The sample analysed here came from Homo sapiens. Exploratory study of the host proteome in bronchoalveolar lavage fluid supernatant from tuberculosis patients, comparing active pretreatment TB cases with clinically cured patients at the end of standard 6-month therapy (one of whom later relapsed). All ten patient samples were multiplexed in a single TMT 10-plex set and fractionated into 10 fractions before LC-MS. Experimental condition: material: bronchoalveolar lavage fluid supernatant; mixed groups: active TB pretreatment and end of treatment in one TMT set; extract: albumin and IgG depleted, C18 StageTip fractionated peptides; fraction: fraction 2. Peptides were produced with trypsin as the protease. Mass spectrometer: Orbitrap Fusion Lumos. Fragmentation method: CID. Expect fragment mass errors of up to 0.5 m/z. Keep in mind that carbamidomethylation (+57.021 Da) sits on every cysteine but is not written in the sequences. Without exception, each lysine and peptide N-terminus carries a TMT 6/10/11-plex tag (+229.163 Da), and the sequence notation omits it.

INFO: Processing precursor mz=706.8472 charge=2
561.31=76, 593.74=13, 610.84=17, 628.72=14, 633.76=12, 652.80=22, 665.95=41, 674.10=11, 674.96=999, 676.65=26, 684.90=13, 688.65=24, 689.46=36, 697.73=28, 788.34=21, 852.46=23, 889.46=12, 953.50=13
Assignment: TAM[+15.9949]SSETPTSR
Conf.: toss-up, 60%
Assignments: y5 at 561.31, b6 at 852.46, b7 at 953.50